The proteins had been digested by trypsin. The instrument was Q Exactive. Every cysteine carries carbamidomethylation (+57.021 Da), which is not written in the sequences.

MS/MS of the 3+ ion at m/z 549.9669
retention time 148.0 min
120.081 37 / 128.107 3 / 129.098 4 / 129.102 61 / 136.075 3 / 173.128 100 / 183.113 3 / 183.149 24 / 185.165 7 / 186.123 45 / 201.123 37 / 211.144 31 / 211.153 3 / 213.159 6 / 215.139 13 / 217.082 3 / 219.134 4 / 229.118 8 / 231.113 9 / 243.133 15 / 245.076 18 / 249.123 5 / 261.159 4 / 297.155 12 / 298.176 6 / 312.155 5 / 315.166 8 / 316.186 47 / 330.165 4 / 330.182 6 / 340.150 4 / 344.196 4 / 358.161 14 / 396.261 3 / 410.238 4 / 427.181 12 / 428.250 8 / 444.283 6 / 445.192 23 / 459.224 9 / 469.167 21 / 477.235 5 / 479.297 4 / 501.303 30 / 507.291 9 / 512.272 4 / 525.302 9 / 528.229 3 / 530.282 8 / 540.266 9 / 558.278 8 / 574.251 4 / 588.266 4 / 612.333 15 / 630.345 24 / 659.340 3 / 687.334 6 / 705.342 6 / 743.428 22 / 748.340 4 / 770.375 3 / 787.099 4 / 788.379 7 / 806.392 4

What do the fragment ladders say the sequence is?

At charge 3+, a precursor m/z of 549.9669 gives a neutral mass of 1646.879 Da.

y-ion ladder, read starting at the C-terminus, from H2O plus a proton (19.018):
y2 219.134: +200.116 = a gap that could be L/I + S, or T + V
y3 316.186: +97.052 = P
y4 444.283: +128.097 = K
y5 501.303: +57.020 = G
y6 630.345: +129.042 = E
y7 743.428: +113.083 = L/I
Mass difference, last y ion to MH+: 904.46 = unidentified residues

b series, N-terminal residue first, counted from a proton (1.007):
b2 201.123: +200.116 = a gap that could be L/I + S, or T + V
b3 330.165: +129.042 = E
b4 445.192: +115.027 = D
b5 558.278: +113.086 = L/I
b6 705.342: +147.064 = F
b7 806.392: +101.050 = T

Between the cleavages of b 806.392 and y 743.428, by the precursor mass: 99.07 = V

Sequence with mass gaps: [200.116]EDLFTVLEGKP[200.116]. L is written for L/I.

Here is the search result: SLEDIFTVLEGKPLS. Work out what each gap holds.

SL weighs 200.116, for the gap of 200.116.
LS weighs 200.116, for the gap of 200.116.
Whole peptide: calculated 1646.877 Da, measured 1646.879.

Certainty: firm
Annotated peaks:
imm. F	120.081
a2	173.128
b2-H2O	183.113
int PL-CO	183.149
int VL-CO	185.165
int GK	186.123
b2	201.123
int PL	211.144
int VL	213.159
int LE-CO	215.139
int ED-CO	217.082
y2	219.134
int DI	229.118
int FT-H2O	231.113
int LE	243.133
int ED	245.076
int FT	249.123
int IF	261.159
int EGK-H2O	297.155
y3-H2O	298.176
b3-H2O	312.155
int EGK	315.166
y3	316.186
b3	330.165
int LED-H2O	340.150
int LED	358.161
int GKPL	396.261
b4-H2O	427.181
int LEGK	428.250
y4	444.283
b4	445.192
int DIFT	477.235
y5	501.303
a5	530.282
b5-H2O	540.266
b5	558.278
y6-H2O	612.333
y6	630.345
b6-H2O	687.334
b6	705.342
y7	743.428
b7-H2O	788.379
b7	806.392